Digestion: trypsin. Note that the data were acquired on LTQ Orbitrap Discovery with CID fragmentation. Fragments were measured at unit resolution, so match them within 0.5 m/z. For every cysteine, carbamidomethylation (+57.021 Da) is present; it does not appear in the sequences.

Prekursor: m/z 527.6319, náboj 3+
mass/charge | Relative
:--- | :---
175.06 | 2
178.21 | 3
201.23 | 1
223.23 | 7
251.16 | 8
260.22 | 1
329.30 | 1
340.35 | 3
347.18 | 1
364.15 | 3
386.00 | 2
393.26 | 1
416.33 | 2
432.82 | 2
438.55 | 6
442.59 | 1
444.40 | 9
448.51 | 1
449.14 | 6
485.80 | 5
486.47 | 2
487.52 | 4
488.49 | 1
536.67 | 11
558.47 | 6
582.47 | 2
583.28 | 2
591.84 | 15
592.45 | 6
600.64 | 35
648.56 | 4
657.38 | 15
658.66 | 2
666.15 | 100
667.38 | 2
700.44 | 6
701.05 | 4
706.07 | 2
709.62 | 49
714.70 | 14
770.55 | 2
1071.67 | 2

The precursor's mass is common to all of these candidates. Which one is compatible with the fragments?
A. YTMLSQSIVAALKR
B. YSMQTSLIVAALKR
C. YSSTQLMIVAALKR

Choice B (YSMQTSLIVAALKR). Matched ions (b and y): 11 for A, 16 for B and 11 for C.

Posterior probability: 0.99
Fragment matches:
- a2, 223.23
- b2, 251.16
- b3-18, 364.15
- y12^3+, 444.40
- y9^2+, 485.80
- y4, 487.52
- y4 iso1, 488.49
- y10^2+, 536.67
- y5, 558.47
- y11-18^2+ or y11-17^2+, 591.84
- y11^2+, 600.64
- y6, 657.38
- y12^2+, 666.15
- y13-18^2+, 700.44
- y13^2+, 709.62
- y7, 770.55
- y10, 1071.67